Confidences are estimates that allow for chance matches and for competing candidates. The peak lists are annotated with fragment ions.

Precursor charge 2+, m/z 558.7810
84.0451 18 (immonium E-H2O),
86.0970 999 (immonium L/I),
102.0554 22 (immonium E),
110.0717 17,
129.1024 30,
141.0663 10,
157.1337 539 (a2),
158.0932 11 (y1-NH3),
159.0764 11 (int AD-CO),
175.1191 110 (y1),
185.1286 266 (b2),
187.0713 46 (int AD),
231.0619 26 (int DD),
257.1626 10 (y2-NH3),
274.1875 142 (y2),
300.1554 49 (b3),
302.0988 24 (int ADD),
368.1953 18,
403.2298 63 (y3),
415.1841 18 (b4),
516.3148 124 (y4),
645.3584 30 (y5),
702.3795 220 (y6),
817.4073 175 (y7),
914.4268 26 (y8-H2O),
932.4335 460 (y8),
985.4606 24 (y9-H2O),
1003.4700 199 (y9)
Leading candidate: LADDGEIEVR
Certainty: high
PTMs: none
Mass error: +1.4 ppm
Share of listed intensity explained: 98%
Backbone bonds with an ion: 9 of 9

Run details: Organism of origin: Microbacterium sp. Sample details: strain: HG3. Digestion enzyme: trypsin. Acquisition was done on Q Exactive HF.